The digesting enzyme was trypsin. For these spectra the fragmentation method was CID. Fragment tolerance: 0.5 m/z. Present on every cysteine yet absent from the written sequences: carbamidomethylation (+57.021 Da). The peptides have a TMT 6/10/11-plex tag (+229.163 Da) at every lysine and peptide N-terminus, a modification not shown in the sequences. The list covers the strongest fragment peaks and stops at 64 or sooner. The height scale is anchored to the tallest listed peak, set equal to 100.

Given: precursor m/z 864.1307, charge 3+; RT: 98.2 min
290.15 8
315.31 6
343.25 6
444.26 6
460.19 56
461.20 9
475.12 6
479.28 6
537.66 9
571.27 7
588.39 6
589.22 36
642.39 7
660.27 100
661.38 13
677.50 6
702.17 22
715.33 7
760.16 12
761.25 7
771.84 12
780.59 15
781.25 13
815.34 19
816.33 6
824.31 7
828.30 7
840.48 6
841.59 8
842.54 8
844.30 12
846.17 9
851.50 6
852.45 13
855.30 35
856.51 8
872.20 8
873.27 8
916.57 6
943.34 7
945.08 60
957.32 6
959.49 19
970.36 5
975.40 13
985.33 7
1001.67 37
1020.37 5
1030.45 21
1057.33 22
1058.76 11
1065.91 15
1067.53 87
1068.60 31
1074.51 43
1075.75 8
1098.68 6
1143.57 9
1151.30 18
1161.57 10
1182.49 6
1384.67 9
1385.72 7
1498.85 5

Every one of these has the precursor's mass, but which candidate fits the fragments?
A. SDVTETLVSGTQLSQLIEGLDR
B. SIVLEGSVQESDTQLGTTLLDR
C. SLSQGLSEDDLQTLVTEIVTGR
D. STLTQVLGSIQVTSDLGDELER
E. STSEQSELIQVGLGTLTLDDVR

Final answer: A, SDVTETLVSGTQLSQLIEGLDR. Matched ions (b and y): 13 for A, 6 for B, 4 for C, 4 for D and 0 for E.

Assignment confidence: 99%
Matched peaks: {"y2": 290.15, "y4": 460.19, "y4 isotope": 461.20, "y5-H2O": 571.27, "y5": 589.22, "b11++": 660.27, "y6": 702.17, "b13-H2O++": 771.84, "b13++": 781.25, "y7": 815.34, "y7 isotope": 816.33, "b14++": 824.31, "b6-H2O": 844.30, "y8": 943.34, "b16++": 945.08, "b7": 975.40, "b17++": 1001.67, "y9": 1030.45, "b18++": 1065.91, "b8": 1074.51, "y10": 1143.57, "b20++": 1151.30, "b9": 1161.57}